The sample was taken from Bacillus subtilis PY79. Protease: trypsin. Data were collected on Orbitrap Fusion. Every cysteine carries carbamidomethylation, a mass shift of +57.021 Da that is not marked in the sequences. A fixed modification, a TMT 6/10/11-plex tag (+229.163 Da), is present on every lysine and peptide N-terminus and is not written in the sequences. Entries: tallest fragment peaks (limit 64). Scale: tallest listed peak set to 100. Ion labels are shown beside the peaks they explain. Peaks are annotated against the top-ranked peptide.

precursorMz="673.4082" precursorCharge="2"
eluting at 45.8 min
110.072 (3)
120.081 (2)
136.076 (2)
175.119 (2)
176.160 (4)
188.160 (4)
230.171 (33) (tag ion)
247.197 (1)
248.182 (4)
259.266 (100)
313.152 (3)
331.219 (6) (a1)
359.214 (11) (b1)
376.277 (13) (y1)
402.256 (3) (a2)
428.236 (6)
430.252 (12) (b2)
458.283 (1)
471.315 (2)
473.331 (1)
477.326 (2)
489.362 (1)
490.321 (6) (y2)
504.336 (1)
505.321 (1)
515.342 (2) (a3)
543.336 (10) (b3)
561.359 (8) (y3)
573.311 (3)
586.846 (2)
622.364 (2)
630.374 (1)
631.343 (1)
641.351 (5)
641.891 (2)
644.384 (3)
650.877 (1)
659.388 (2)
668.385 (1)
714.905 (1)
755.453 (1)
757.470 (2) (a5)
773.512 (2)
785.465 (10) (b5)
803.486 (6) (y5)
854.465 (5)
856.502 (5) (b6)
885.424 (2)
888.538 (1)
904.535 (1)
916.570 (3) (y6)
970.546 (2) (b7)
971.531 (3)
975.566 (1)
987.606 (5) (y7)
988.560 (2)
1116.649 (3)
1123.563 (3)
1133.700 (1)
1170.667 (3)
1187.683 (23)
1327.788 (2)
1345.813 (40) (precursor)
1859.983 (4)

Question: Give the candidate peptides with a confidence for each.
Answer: EAIEIANK
Chance of being right: 0.95
Not ruled out: none close
Likely also present: EVDGLVGAK [z=2] - b2 458.283, y3 504.336, b3 573.311, y6 773.512, y7 888.538